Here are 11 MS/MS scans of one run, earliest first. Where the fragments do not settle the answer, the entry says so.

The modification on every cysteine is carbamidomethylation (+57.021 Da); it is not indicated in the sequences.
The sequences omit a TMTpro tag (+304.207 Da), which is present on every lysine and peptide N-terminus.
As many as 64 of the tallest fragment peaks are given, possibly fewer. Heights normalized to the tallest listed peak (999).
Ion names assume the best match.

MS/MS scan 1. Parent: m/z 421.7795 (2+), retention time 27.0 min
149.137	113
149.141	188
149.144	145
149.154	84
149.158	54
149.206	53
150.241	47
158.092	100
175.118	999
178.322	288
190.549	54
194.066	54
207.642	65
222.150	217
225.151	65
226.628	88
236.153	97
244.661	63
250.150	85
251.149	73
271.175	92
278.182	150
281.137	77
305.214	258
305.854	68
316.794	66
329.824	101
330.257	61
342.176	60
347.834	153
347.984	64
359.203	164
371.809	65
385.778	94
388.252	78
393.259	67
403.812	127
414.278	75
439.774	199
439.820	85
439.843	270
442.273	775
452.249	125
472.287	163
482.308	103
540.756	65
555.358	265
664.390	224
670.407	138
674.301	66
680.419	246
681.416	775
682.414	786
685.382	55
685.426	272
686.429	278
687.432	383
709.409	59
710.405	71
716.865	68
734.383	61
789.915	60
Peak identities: nothing assigned
Call: not identified

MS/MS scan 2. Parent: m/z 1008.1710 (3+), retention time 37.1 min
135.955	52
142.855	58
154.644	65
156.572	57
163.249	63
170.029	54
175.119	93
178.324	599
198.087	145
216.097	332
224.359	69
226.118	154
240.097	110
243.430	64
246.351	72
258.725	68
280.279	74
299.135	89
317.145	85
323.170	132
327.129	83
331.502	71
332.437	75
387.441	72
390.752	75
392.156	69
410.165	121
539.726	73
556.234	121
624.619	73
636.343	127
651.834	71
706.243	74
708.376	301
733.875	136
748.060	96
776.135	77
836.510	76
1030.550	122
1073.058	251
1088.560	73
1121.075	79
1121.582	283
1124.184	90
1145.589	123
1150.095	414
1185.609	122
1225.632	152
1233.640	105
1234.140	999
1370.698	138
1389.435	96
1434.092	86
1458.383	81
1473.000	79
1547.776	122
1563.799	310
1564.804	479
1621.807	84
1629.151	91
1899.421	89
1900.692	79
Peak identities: nothing assigned
Call: no confident match

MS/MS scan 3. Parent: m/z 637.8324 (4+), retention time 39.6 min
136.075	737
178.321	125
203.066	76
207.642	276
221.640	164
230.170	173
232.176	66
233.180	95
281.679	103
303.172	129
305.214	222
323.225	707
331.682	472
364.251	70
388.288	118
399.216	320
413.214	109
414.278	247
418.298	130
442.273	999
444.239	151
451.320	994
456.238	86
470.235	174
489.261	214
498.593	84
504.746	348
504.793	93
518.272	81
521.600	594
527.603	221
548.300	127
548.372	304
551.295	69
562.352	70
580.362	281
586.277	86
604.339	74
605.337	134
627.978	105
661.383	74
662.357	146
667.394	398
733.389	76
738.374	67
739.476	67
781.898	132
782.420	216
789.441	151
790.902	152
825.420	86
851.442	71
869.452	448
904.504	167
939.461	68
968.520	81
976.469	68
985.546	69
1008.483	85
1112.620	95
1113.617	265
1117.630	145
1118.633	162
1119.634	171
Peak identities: nothing assigned
Call: unknown

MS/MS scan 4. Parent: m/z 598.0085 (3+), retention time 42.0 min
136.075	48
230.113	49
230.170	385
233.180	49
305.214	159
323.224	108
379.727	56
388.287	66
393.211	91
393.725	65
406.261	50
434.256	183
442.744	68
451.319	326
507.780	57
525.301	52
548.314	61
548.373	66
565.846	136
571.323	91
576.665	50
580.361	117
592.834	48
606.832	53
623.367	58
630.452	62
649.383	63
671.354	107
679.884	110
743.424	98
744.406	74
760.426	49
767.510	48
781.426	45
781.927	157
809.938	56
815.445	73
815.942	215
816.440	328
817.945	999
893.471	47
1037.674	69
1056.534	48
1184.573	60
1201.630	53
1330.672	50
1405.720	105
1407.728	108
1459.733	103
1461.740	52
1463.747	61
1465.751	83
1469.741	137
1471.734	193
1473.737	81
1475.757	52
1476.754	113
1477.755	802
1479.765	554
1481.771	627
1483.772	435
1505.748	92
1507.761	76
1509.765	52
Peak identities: nothing assigned
Call: not identified

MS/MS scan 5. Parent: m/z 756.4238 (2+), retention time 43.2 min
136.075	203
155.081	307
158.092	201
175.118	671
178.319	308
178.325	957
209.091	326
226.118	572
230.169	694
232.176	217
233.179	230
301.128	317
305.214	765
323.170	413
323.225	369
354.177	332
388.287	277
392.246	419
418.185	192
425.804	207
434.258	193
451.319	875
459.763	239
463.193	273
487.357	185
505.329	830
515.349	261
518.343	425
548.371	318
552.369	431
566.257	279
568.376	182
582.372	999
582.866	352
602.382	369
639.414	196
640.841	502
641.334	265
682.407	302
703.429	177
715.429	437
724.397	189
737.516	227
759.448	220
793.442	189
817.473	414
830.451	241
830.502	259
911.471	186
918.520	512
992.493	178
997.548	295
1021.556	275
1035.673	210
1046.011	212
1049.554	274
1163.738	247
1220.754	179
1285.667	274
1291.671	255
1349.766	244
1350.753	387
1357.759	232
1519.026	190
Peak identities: nothing assigned
Call: none found

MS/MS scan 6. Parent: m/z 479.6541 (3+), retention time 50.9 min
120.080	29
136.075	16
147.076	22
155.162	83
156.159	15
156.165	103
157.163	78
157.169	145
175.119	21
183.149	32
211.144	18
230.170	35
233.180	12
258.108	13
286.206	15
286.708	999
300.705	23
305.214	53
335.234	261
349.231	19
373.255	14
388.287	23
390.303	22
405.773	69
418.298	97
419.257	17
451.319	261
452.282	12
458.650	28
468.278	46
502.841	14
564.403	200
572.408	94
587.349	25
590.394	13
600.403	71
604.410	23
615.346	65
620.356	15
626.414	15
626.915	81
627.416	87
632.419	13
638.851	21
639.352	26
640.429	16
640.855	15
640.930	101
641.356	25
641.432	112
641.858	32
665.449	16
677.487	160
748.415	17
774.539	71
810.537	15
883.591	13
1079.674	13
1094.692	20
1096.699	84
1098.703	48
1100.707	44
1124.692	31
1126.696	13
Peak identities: nothing assigned
Call: not identified

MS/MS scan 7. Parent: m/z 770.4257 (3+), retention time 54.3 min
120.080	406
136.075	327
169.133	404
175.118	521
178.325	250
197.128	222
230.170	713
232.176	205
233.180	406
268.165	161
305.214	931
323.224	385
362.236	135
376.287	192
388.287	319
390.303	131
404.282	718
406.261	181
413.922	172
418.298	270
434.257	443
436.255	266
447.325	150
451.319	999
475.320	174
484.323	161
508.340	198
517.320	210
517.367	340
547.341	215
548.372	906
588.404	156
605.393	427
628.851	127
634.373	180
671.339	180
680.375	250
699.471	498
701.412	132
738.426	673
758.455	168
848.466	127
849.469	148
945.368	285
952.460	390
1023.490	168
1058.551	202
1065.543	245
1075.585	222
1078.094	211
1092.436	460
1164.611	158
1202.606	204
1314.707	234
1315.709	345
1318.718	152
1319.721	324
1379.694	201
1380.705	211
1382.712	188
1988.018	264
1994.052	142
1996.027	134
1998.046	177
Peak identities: nothing assigned
Call: not identified

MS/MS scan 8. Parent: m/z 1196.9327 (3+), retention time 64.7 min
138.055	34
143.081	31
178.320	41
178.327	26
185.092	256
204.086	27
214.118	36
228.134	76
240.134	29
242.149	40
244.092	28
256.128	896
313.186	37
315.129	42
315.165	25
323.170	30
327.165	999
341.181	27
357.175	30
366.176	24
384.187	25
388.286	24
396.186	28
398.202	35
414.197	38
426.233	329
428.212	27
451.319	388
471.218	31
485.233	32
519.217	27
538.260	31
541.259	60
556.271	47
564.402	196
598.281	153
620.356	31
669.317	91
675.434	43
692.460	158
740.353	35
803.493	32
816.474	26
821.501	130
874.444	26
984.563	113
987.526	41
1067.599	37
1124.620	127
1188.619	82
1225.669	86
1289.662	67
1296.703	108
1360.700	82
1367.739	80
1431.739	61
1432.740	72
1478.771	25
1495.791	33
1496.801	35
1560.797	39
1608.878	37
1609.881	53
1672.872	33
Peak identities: nothing assigned
Call: no peptide assigned

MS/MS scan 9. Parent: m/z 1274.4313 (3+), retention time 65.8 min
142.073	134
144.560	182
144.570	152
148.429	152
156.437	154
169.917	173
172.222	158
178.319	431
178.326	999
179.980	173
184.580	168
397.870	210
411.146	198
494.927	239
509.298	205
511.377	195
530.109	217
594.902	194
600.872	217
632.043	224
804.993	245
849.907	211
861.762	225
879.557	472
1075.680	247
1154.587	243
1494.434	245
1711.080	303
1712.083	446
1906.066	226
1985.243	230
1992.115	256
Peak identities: nothing assigned
Call: none found

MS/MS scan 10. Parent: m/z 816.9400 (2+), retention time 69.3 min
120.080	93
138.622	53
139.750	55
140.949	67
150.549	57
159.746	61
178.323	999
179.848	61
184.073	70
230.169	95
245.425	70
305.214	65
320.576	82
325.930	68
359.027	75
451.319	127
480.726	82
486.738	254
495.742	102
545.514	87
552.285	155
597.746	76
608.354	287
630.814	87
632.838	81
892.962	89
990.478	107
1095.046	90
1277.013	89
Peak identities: nothing assigned
Call: unknown

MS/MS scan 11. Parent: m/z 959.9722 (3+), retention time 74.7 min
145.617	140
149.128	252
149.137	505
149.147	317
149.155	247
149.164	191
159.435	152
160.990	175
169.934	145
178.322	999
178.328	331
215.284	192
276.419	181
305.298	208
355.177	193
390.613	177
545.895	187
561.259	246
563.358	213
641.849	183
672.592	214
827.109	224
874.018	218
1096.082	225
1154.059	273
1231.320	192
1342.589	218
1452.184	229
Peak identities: nothing assigned
Call: no confident match

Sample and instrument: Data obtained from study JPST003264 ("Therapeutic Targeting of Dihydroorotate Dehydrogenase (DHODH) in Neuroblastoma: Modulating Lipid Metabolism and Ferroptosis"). The sample was obtained from Homo sapiens. The study tests whether the multi-kinase inhibitor Regorafenib acts through DHODH inhibition in neuroblastoma. Proteomes of SK-N-BE(2)C cells treated with Regorafenib or DMSO were compared with DHODH shRNA knockdown and LacZ control cells, three biological replicates each. All samples were multiplexed in one TMTpro 18-plex set and fractionated. Cells lysed in SDC/SLS phase-transfer buffer, reduced, alkylated, Lys-C/trypsin digested, TMTpro 18-plex labelled, pooled, high-pH reversed-phase fractionated into 8 fractions; nano-LC C18 50 min gradient, Orbitrap Fusion Lumos DDA HCD MS2. Experimental condition: strain: SK-N-BE(2)C; material: cells; medium: DMEM with 10% fetal bovine serum; mixed conditions: Regorafenib vs DMSO vehicle, DHODH shRNA knockdown vs LacZ control; fraction: fraction 7. Protein digestion was performed with trypsin. Run on Orbitrap Fusion Lumos, fragmented with HCD.